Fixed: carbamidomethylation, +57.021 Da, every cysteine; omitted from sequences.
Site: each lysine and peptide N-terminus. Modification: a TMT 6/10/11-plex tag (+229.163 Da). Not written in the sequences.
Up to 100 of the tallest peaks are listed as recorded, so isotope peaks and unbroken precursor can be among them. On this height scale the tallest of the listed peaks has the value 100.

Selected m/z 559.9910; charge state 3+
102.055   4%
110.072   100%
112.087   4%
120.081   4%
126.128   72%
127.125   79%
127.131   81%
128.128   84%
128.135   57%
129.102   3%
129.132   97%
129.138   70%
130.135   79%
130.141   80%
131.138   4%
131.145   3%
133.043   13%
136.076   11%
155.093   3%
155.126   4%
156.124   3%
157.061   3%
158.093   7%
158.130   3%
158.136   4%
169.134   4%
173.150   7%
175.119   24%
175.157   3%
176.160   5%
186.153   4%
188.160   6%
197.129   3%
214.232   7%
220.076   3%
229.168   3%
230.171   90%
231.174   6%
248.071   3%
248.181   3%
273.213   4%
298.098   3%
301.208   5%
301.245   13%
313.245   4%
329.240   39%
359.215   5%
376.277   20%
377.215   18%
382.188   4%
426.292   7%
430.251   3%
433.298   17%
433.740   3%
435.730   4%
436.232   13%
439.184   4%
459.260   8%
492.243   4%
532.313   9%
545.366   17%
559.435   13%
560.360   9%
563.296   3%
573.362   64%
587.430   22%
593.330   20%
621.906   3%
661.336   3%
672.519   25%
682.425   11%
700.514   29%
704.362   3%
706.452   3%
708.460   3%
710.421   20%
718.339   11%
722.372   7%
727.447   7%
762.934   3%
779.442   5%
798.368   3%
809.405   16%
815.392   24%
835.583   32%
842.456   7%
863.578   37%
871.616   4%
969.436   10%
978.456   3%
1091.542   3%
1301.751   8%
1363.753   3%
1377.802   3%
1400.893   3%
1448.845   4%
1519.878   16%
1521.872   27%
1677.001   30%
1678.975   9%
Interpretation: KLYPPEDTTR [near certain]
Calculated monoisotopic mass: 1676.9503 Da | Mass error: +0.5 ppm | Bond coverage: 7 of 9 | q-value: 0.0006 | Precursor neutral mass: 1676.951 Da | Stretches of unproven order: P5-E6
Fragment annotation: E immonium = 102.06, R-NH3 immonium = 112.09, reporter = 126.13, reporter = 127.13, reporter = 127.13, reporter = 128.13, reporter = 128.14, reporter = 129.13, reporter = 129.14, reporter = 130.14, reporter = 130.14, reporter = 131.14, reporter = 131.15, Y immonium = 136.08, y1-NH3 = 158.09, y1 = 175.12, intact tag = 230.17, intact tag iso1 = 231.17, y3 = 377.22, internal-PPED = 439.18, y4 = 492.24, b1 = 587.43, a2 = 672.52, b2 = 700.51, y6 = 718.34, y7-NH3 = 798.37, y7 = 815.39, a3 = 835.58, b3 = 863.58, y8 = 978.46, y9 = 1091.54, b7 = 1301.75

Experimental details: The analysed material came from Homo sapiens. The sample: strain: iPSC line with NKX2-1 GFP and SFTPC tdTomato reporters; material: iPSC-derived alveolar epithelial type 2 cells; genotype: doxycycline-inducible KRAS G12D in AAVS1; extract: whole proteome; tmt mix: doxycycline vs vehicle. Peptides were produced with trypsin as the protease. Acquisition was done on Q Exactive HF-X. Processing: isotope clusters collapsed and converted to charge 1; other peaks left as measured.